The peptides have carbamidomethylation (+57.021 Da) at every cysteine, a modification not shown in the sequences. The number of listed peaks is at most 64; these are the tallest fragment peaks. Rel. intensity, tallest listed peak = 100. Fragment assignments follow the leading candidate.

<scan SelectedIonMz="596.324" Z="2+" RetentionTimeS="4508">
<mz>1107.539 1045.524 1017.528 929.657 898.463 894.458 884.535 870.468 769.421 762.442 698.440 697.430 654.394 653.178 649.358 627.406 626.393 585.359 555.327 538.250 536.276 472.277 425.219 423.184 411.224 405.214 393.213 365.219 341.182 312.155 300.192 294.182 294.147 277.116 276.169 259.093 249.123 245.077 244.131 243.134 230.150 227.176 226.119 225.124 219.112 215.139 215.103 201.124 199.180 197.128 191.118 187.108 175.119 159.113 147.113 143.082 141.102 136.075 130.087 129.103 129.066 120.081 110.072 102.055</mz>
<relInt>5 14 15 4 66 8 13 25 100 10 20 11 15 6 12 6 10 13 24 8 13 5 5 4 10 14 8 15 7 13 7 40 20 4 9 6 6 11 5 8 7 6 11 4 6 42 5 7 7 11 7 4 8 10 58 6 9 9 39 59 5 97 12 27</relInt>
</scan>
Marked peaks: E immonium at 102.055 | F immonium at 120.081 | y1-H2O at 129.103 | y1-NH3 at 130.087 | y1 at 147.113 | VD-CO internal at 187.108 | SL internal at 201.124 | VD internal at 215.103 | DE internal at 245.077 | EF-CO internal at 249.123 | y2-H2O at 276.169 | EF internal at 277.116 | y2 at 294.182 | SLV internal at 300.192 | y3-H2O at 405.214 | b4-NH3 at 425.219 | y4 at 538.250 | b5 at 555.327 | b6 at 654.394 | b7 at 769.421 | a8 at 870.468 | y8 at 894.458 | b8 at 898.463 | b9 at 1045.524
Peptide call: (fo)-RLGSLVDEFK, probability 65%; or RLGS(fo)LVDEFK, probability 5%; or anything else, probability 30%
Precursor neutral mass: 1190.633 Da

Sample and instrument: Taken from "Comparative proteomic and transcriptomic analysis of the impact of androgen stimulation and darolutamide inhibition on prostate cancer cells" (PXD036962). The sample was prepared from Homo sapiens. Recorded for this sample: strain: VCaP; material: prostate cancer cell line. Enzyme used for proteolysis: trypsin. Acquisition: HCD on Q Exactive Plus.